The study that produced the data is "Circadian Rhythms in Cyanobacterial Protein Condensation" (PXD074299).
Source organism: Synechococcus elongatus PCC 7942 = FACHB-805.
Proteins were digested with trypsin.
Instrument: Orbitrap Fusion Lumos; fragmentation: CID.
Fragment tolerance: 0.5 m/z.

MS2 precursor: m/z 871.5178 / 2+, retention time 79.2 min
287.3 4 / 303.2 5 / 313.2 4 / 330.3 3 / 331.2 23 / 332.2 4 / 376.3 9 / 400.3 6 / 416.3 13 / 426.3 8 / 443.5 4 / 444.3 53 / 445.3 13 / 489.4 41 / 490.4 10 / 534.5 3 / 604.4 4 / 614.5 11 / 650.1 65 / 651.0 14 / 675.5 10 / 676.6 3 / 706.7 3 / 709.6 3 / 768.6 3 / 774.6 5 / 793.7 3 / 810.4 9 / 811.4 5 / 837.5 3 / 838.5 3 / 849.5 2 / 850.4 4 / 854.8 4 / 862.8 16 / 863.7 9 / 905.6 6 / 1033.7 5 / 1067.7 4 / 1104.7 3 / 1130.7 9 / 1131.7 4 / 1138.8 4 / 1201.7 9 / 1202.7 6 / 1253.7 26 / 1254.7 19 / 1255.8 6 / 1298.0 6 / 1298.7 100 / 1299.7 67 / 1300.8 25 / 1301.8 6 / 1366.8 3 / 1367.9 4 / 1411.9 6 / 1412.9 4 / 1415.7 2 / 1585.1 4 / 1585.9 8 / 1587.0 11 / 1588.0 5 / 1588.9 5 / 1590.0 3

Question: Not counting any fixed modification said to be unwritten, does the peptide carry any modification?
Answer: Yes. Present: a TMT 6/10/11-plex tag on the N-terminus and a TMT 6/10/11-plex tag on K12.

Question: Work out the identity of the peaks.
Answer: 376.3 is y1 +K[TMT6plex], 489.4 is y2 +L, 604.4 is y3 +D, 675.5 is y4 +A, 774.6 is y5 +V, 905.6 is y6 +M, 1033.7 is y7 +Q, 1104.7 is y8 +A, 1201.7 is y9 +P, 1298.7 is y10 +P, 650.1 is y10²⁺, 1411.9 is y11 +I, 331.2 is b1 +[TMT6plex]-T, 444.3 is b2 +I, 709.6 is b5 +PPA, 837.5 is b6 +Q, 1067.7 is b8 +MV, 1138.8 is b9 +A, 1253.7 is b10 +D, 1366.8 is b11 +L, 426.3 is b2-H2O, 303.2 is a1, 416.3 is a2, 862.8 is parent-H2O²⁺, 445.3 is b2 M+1, 490.4 is y2 M+1, 676.6 is y4 M+1, 1202.7 is y9 M+1, 1254.7 is b10 M+1, 1299.7 is y10 M+1, 1412.9 is y11 M+1

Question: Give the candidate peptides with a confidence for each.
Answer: [TMT6plex]-TIPPAQMVADLK[TMT6plex] - 99%